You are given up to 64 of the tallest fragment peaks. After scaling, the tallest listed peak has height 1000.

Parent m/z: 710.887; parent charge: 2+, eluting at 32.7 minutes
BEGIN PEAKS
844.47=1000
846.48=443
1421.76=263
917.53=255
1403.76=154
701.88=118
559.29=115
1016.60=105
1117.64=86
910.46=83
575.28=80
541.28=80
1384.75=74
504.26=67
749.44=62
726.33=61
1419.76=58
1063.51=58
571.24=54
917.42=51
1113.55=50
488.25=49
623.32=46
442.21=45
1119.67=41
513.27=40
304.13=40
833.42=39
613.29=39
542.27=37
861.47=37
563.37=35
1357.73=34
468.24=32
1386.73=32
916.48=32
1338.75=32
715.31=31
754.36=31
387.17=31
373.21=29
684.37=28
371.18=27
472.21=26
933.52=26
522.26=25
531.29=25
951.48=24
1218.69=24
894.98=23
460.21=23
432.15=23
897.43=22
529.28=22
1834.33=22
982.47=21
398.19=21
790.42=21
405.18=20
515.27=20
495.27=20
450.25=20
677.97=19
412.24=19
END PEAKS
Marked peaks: [(304.13, "b2"), (373.21, "int. TTVA"), (387.17, "b3-H2O"), (405.18, "b3"), (450.25, "y3"), (575.28, "b5"), (701.88, "precursor-H2O^2"), (749.44, "y6"), (846.48, "y7"), (917.53, "y8"), (1016.60, "y9"), (1117.64, "y10"), (1218.69, "y11")]
Proposed sequence: W(+15.99)TTVAPSVLFQR
Est. probability: 90%
Elemental formula: C66H101N17O18; Theoretical neutral mass: 1419.7510 Da; Measured neutral mass: 1419.759 Da; Residues the ladder does not order: S7-L9, F10-R12

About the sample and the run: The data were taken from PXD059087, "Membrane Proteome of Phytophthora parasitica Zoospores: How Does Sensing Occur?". Sample origin: Phytophthora nicotianae. Experimental condition: material: zoospore flagella membrane fraction; time: zoospore stage; medium: V8 liquid medium, then 2% water agar for 7 days, zoospores released in water; extract: membrane-enriched (Mem-PER), SDS-PAGE gel band in-gel tryptic digest. Proteins were proteolysed with trypsin. Instrument = timsTOF Pro.